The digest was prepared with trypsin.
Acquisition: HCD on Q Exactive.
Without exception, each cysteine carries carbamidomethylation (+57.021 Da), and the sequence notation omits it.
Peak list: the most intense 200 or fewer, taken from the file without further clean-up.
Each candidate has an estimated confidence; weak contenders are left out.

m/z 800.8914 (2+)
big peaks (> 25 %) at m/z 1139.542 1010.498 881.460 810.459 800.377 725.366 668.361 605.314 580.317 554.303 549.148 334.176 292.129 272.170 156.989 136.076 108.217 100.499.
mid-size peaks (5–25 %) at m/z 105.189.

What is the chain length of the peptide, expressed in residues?
15 amino acid residues.

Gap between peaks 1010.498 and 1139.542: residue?
The two peaks differ by 129.044; this matches glutamate (E), residue mass 129.043.

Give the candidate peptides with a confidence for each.
VAYQEEGVGNPNAPR - 99%

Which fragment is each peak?
136.076: immonium Y
272.170: y2
292.129: YQ internal
334.176: b3
554.303: y5
725.366: y7
881.460: y9
1010.498: y10
1139.542: y11

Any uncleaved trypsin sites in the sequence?
There are none.

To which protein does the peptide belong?
MI domain-containing protein (LOC112294551, A0A2K1J4G9), residues 55 to 69.

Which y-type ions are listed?
y2, y5, y7, y9, y10 and y11.

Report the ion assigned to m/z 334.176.
m/z 334.176 corresponds to b3, i.e. the first 3 residues (VAY), charge 1+.